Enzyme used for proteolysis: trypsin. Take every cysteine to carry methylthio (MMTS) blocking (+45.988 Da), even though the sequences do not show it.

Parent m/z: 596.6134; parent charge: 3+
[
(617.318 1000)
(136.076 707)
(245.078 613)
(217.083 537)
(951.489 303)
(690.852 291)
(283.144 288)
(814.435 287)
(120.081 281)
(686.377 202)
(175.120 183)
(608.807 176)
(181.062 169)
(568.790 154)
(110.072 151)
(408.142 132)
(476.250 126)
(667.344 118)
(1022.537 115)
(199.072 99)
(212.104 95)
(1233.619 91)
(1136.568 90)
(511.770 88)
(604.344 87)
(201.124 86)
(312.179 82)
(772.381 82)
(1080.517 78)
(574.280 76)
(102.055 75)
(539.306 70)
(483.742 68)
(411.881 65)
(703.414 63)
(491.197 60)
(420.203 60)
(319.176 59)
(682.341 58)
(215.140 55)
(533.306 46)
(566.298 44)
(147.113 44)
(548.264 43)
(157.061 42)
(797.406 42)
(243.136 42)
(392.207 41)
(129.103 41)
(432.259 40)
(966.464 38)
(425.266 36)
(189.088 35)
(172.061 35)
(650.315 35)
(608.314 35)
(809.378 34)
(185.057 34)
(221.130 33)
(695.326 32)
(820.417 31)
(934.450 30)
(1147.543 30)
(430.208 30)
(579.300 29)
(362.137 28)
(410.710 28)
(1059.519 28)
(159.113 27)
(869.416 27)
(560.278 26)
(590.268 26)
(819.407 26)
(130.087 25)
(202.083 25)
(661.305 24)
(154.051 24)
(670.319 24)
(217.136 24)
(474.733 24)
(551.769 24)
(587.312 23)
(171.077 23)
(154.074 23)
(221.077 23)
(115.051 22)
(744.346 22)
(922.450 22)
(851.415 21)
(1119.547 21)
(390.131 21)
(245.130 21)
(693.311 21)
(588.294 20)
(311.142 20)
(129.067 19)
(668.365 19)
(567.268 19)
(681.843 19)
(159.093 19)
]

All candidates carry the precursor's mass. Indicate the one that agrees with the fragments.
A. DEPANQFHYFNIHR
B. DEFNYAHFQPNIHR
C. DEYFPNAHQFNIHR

Which one? C, DEYFPNAHQFNIHR. Looking at matched b and y ions, we get 7 for A, 6 for B and 18 for C.

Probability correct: 0.99
Assigned peaks:
102.055,imm E
110.072,imm H
120.081,imm F
136.076,imm Y
175.120,y_1
212.104,int. PN
217.083,a_2
217.136,int. FP-CO
245.078,b_2
245.130,int. FP
283.144,int. YF-CO
311.142,int. YF
312.179,y_2
390.131,b_3-H2O
408.142,b_3
420.203,int. PNAH
425.266,y_3
430.208,int. FPNA
476.250,y_7++
511.770,y_8++
539.306,y_4
548.264,int. PNAHQ
560.278,y_9-NH3++
568.790,y_9++
608.807,y_10-NH3++
617.318,y_10++
682.341,y_11-NH3++
686.377,y_5
690.852,y_11++
695.326,int. PNAHQF
772.381,y_12++
797.406,y_6-NH3
814.435,y_6
951.489,y_7
1022.537,y_8
1119.547,y_9-NH3
1136.568,y_9
1233.619,y_10